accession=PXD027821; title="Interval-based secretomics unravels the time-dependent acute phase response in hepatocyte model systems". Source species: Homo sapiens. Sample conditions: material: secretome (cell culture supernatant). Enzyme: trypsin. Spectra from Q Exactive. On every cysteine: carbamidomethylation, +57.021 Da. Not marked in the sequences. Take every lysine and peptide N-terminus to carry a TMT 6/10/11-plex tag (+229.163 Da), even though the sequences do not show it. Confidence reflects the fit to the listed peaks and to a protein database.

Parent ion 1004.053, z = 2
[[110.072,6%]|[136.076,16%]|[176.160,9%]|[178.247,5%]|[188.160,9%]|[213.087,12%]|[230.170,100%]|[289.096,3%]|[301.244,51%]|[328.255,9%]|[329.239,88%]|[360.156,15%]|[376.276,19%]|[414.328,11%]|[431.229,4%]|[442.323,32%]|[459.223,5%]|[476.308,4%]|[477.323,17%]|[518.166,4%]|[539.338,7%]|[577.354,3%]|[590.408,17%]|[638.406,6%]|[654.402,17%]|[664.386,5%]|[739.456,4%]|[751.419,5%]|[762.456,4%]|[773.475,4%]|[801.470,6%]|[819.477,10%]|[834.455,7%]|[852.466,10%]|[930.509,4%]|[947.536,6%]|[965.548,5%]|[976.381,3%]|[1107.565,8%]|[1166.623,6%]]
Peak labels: y1+ = 376.276, y2+ = 477.323, y3+ = 590.408, y5+ = 762.456, y6+ = 819.477, y7+ = 947.536, y8+ = 1107.565, b1+ = 329.239, b2+ = 442.323, b4+ = 654.402, b5+ = 801.470, y7-NH3+ = 930.509, a1+ = 301.244, a2+ = 414.328, a5+ = 773.475, PD internal = 213.087, CQ internal = 289.096, PDF internal = 360.156, PDFV internal = 459.223, whole tag = 230.170
Rank 1: VIPDFVCQGGDITK
Posterior probability: 99%
Chemical formula: C84[13C]8H149N19[15N]2O26S; Calculated mass: 2006.0912 Da; Intensity explained: 77%; Bonds covered: 11 of 13; Protein's organism: Homo sapiens